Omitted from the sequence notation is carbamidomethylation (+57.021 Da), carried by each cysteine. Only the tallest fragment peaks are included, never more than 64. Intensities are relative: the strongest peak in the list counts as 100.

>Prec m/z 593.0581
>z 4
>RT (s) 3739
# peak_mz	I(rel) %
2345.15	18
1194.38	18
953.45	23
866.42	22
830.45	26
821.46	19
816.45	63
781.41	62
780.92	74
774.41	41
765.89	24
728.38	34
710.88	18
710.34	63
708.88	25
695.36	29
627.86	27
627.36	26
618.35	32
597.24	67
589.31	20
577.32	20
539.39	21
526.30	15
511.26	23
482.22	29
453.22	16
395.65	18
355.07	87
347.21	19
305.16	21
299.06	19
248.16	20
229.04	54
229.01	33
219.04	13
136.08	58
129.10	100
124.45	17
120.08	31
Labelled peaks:
482.22 → y3
597.24 → y4
710.34 → y5
866.42 → y7
953.45 → y8
526.30 → b10++
627.36 → b12++
708.88 → b13++
780.92 → b15++
830.45 → b16++
305.16 → y2-NH3
618.35 → b12-H2O++
120.08 → Imm-F
136.08 → Imm-Y
627.86 → b12++ M+1
Candidates, best first:
1. RLQVAARAGQTTYSGVIDCFR [90%]
Monoisotopic mass: 2368.2070 Da | Cleavages seen: 8 of 20 | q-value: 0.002 | Peptide ends: one end was not made by the enzyme | Order not shown by the fragments: R1-Q10, C19-R21

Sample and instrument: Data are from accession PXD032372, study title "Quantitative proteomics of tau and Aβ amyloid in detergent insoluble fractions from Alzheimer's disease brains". Species: Homo sapiens. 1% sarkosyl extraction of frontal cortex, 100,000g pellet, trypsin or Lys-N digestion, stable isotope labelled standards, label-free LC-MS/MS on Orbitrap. The protease used was Lys-N. Tandem mass spectra were obtained on Orbitrap Eclipse by means of HCD fragmentation.